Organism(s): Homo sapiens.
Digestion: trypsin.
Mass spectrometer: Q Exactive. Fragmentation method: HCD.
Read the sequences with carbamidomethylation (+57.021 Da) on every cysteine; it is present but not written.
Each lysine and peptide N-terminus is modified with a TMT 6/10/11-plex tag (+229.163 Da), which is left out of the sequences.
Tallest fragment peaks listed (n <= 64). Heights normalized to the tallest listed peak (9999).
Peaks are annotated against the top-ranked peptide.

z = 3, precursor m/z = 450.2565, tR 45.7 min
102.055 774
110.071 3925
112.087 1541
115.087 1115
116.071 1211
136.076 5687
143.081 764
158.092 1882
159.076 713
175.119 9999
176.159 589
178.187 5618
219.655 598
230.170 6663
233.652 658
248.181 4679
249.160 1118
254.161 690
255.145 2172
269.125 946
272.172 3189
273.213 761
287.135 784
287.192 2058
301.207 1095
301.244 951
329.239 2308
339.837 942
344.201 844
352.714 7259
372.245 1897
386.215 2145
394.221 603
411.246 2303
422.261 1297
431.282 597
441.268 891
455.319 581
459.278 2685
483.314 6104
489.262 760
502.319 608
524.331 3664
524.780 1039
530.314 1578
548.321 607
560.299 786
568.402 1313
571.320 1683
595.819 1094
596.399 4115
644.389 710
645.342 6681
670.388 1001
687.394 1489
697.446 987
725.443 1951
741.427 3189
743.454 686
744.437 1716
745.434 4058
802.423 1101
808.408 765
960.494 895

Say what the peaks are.
175.119,y1
272.172,y2
352.714,y5^2
489.262,y8^2
524.780,y9^2
301.207,b1
372.245,b2
459.278,b3
530.314,b4
645.342,b5
808.408,b6
158.092,y1-17
254.161,y2-18
255.145,y2-17
411.246,y3-17
524.331,y4-17
687.394,y5-17
344.201,y5-17^2
802.423,y6-17
960.494,y8-17
441.268,b3-18
273.213,a1
431.282,a3
502.319,a4
159.076,AS internal
112.087,imm(R-17)
136.076,imm(Y)
230.170,intact tag

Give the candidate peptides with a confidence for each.
AASADYLRPR
Posterior probability: 99%

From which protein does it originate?
Eukaryotic translation initiation factor 4E transporter (EIF4ENIF1, Q9NRA8), residues 575 to 584.